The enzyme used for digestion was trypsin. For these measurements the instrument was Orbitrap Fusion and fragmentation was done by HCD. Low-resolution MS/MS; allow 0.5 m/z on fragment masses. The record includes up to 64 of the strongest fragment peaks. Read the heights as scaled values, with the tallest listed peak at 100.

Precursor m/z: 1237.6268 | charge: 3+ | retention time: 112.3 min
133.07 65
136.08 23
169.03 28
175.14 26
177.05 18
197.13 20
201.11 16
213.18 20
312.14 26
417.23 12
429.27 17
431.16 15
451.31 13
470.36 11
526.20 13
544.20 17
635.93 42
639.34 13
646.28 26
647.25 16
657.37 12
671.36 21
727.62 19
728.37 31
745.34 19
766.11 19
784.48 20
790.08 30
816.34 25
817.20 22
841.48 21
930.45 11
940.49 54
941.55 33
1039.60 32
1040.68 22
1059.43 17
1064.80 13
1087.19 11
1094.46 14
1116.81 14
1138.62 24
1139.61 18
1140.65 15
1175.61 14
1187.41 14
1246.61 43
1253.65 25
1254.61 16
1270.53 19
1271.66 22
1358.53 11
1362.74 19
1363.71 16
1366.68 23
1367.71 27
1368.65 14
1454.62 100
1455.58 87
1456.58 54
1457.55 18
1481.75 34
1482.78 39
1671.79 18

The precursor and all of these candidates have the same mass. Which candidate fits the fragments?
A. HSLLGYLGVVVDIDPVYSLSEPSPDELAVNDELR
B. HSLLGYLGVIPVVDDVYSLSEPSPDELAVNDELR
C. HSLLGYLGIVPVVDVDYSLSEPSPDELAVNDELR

Chosen: A (HSLLGYLGVVVDIDPVYSLSEPSPDELAVNDELR). Matching the b and y ions to the spectrum gives 22 for A, 17 for B and 14 for C.

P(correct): 0.99
Identified fragments: 1454.62 y13+ | 1455.58 y13+ 13C | 940.49 b9+ | 635.93 y11++ | 1482.78 b14+ 13C | 1481.75 b14+ | 941.55 b9+ 13C | 1039.60 b10+ | 790.08 b15++ | 175.14 y1+ | 646.28 y5+ | 1253.65 b12+ | 816.34 y7+ | 1138.62 b11+ | 1366.68 b13+ | 136.08 imm Y | 1040.68 b10+ 13C | 841.48 b8+ | 671.36 b6+ | 197.13 a2+ | 784.48 b7+ | 745.34 y6+ | 1270.53 y11+ | 1139.61 b11+ 13C | 1254.61 b12+ 13C | 451.31 b4+ | 1064.80 b20++ | 417.23 y3+